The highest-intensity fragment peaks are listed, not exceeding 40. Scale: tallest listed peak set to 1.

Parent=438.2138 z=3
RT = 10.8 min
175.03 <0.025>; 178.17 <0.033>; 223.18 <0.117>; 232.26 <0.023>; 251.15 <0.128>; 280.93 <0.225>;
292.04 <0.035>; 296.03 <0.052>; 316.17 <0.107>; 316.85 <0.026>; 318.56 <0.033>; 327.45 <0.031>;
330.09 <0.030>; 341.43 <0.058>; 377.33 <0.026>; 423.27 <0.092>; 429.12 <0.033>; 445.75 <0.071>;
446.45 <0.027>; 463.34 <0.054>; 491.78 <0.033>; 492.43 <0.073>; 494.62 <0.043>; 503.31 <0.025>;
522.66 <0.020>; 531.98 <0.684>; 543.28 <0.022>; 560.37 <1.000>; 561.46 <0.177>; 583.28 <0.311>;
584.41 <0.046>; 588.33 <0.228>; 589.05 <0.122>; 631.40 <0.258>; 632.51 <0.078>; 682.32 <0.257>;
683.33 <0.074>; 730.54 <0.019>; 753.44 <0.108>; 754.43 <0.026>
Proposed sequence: HIGDC(cam)VAPC(cam)KR 0.99
Modifications: carbamidomethylation on C5 and carbamidomethylation on C9
Formula: C53H89N19O16S2
Precursor error: +1.5 ppm
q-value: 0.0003
Observed mass: 1311.620 Da
Order not fixed by the main ion series: C9-R11
What each peak is:
175.03 <0.025> <?>; 178.17 <0.033> <?>; 223.18 <0.117> <a2>; 232.26 <0.023> <y3 2+>; 251.15 <0.128> <b2>; 280.93 <0.225> <y4 2+>;
292.04 <0.035> <?>; 296.03 <0.052> <?>; 316.17 <0.107> <y5 2+>; 316.85 <0.026> <?>; 318.56 <0.033> <?>; 327.45 <0.031> <?>;
330.09 <0.030> <?>; 341.43 <0.058> <?>; 377.33 <0.026> <b7 2+>; 423.27 <0.092> <b4>; 429.12 <0.033> <?>; 445.75 <0.071> <y7 2+>;
446.45 <0.027> <?>; 463.34 <0.054> <y3>; 491.78 <0.033> <?>; 492.43 <0.073> <?>; 494.62 <0.043> <?>; 503.31 <0.025> <y8 2+>;
522.66 <0.020> <?>; 531.98 <0.684> <y9 2+>; 543.28 <0.022> <y4-NH3>; 560.37 <1.000> <y4>; 561.46 <0.177> <y4 isotope>; 583.28 <0.311> <b5>;
584.41 <0.046> <b5 isotope>; 588.33 <0.228> <y10 2+>; 589.05 <0.122> <?>; 631.40 <0.258> <y5>; 632.51 <0.078> <y5 isotope>; 682.32 <0.257> <b6>;
683.33 <0.074> <b6 isotope>; 730.54 <0.019> <y6>; 753.44 <0.108> <b7>; 754.43 <0.026> <b7 isotope>

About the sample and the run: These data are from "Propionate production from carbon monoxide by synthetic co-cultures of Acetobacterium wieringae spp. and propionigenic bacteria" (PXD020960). Species listed for the study: Acetobacterium wieringae and Anaerotignum neopropionicum DSM 3847. Sample conditions: strain: Acetobacterium wieringae strain JM + Anaerotignum neopropionicum DSM 3847; material: cell pellet; treatment: carbon monoxide with 20 mM acetate; medium: basal medium with 1 mM formate, 0.1 g/L yeast extract, 20 mM acetate, CO/N2/CO2 (50:30:20) headspace; time: day 4; extract: SDS lysate, in-gel trypsin digest; fraction: gel slice 1. Protein digestion was performed with trypsin. Instrument = LTQ Orbitrap; fragmentation = CID. Fragment m/z values are accurate only to about 0.5.